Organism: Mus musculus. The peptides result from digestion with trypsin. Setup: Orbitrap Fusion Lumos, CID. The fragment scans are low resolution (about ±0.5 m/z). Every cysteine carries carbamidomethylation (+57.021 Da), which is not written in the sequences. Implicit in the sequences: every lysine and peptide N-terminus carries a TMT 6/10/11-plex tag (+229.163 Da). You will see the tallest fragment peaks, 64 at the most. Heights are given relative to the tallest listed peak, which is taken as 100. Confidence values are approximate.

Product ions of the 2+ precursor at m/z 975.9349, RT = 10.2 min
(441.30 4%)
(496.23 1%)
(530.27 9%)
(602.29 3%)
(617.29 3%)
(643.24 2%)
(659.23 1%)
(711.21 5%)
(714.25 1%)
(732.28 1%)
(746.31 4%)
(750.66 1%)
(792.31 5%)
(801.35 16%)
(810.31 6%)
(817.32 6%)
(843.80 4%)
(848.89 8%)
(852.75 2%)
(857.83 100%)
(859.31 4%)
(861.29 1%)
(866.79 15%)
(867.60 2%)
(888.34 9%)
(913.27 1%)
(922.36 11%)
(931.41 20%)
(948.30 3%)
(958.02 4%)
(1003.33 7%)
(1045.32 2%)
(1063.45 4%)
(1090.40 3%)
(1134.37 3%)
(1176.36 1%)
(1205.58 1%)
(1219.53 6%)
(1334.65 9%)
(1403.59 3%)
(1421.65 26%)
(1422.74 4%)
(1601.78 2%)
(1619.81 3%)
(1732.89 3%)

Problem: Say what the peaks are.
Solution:
530.27 → y5
617.29 → y6
732.28 → y7
948.30 → y9
1063.45 → y10
1134.37 → y11
602.29 → b3
659.23 → b4
746.31 → b5
817.32 → b6
888.34 → b7
1003.33 → b8
1090.40 → b9
1219.53 → b10
1334.65 → b11
1421.65 → b12
1619.81 → b14
1732.89 → b15
1045.32 → y10-H2O
1403.59 → b12-H2O
1601.78 → b14-H2O
1422.74 → b12 isotope

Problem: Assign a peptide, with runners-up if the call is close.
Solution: DEQGSAADSEDSPTIEA, 0.99

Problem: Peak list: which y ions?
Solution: y5, y6, y7, y9, y10 and y11.